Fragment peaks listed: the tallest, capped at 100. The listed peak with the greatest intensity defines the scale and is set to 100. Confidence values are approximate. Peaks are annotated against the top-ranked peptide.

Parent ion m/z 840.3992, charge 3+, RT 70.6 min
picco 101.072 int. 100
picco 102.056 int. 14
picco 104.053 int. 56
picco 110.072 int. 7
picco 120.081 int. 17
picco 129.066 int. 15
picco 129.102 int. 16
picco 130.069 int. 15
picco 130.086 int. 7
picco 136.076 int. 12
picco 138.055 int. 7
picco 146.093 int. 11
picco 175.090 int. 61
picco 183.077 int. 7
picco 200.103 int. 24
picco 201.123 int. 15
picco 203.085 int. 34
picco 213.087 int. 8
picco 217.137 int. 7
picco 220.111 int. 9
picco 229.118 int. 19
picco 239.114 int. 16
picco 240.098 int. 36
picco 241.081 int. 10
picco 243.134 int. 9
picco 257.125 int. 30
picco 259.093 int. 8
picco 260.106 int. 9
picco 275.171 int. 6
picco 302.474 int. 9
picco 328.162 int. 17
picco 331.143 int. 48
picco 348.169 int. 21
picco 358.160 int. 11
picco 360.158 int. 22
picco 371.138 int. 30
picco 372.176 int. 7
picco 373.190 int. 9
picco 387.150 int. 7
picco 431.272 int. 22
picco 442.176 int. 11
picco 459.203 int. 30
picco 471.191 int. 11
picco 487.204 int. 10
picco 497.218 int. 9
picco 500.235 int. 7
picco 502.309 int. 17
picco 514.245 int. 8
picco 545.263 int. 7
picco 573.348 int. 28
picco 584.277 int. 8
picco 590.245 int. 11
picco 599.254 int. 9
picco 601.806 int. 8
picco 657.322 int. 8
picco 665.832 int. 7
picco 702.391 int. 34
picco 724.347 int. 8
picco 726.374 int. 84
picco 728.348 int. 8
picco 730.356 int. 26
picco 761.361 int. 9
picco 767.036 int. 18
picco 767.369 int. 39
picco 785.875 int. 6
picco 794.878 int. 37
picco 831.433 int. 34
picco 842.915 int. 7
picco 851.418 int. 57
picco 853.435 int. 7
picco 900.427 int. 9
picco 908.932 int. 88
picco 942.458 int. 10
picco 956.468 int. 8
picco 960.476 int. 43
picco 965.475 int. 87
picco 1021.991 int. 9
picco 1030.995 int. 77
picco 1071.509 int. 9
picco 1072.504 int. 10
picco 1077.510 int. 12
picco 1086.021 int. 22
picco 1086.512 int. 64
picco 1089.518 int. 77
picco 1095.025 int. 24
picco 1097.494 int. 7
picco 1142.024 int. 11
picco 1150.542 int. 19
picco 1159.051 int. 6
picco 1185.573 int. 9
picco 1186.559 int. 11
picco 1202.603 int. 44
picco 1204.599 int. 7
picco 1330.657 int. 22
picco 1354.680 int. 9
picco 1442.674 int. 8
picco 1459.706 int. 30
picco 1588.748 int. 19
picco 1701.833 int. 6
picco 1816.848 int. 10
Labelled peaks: 275.171: y2+ +QK; 431.272: y3+ +R; 502.309: y4+ +A; 573.348: y5+ +A; 702.391: y6+ +E; 831.433: y7+ +E; 960.476: y8+ +E; 1089.518: y9+ +E; 545.263: y9++; 1202.603: y10+ +L; 601.806: y10++; 1330.657: y11+ +Q; 665.832: y11++; 1459.706: y12+ +E; 730.356: y12++; 1588.748: y13+ +E; 794.878: y13++; 1701.833: y14+ +L; 851.418: y14++; 1816.848: y15+ +D; 908.932: y15++; 965.475: y16++ +L; 1030.995: y17++ +M; 1095.025: y18++ +Q; 1159.051: y19++ +Q; 203.085: b2+ +MA; 331.143: b3+ +Q; 459.203: b4+ +Q; 590.245: b5+ +M; 129.102: y1-H2O+; 130.086: y1-NH3+; 942.458: y8-H2O+; 1071.509: y9-H2O+; 1185.573: y10-NH3+; 657.322: y11-NH3++; 1442.674: y12-NH3+; 785.875: y13-H2O++; 900.427: y15-NH3++; 956.468: y16-H2O++; 1021.991: y17-H2O++; 1086.021: y18-H2O++; 1086.512: y18-NH3++; 1150.542: y19-NH3++; 442.176: b4-NH3+; 175.090: a2+; 200.103: internal-AQ; 201.123: internal-LD-CO; 229.118: internal-LD; 241.081: internal-EE-H2O; 243.134: internal-LE; 257.125: internal-QQ; 259.093: internal-EE; 260.106: internal-QM; 328.162: internal-AQQ; 358.160: internal-DLE; 360.158: internal-MLD; 372.176: internal-LEE; 373.190: internal-QML; 387.150: internal-EEQ; 487.204: internal-DLEE; 500.235: internal-LEEQ; 101.072: Imm-Q; 102.056: Imm-E; 104.053: Imm-M; 1072.504: y9-H2O+ iso1
Interpretation: MAQQMLDLEEQLEEEEAARQK
ID confidence: firm
Mods: none
Calculated monoisotopic mass: 2518.1680 Da
Mass error: +3.1 ppm
Explained intensity: 76%
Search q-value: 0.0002
Precursor neutral mass: 2518.176 Da
Residues whose order the peaks leave open: M1-A2, Q20-K21

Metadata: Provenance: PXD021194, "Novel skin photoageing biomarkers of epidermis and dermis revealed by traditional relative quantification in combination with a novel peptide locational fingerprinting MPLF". Sample organism: Homo sapiens. Proteins were subjected to digestion with trypsin. Acquisition instrument: Q Exactive.